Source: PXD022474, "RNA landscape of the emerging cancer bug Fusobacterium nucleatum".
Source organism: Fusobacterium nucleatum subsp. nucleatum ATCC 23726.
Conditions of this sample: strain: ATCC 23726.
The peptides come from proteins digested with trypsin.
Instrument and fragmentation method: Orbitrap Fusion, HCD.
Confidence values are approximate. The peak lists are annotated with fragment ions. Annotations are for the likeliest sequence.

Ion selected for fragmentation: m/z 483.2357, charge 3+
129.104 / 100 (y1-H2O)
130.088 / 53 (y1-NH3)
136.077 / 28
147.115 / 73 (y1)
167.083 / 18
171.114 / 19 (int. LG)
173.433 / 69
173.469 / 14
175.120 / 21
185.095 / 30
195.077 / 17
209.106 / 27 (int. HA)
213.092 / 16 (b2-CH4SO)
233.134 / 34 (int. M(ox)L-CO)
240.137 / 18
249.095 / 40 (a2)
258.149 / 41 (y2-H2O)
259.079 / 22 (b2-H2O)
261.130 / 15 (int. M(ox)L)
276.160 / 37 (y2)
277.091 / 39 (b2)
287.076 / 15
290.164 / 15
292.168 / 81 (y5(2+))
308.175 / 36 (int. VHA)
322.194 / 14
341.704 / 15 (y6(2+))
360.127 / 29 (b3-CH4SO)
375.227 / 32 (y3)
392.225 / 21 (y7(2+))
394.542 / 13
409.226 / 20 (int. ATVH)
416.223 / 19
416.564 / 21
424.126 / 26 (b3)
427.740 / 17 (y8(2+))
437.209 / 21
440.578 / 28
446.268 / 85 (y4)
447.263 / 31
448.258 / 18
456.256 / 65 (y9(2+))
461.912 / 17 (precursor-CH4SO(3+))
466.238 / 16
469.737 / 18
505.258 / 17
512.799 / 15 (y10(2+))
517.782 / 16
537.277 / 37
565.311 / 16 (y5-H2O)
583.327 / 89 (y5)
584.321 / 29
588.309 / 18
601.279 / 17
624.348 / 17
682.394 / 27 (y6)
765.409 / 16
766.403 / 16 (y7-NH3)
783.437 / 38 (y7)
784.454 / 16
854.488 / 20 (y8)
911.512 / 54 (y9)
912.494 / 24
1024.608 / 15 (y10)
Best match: M(ox)EM(ox)LGATVHAVEK (very high)
Formula: C60H102N16O21S2
Intensity explained: 66%
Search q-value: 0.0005
Species: Fusobacterium nucleatum
Measured neutral mass: 1446.685 Da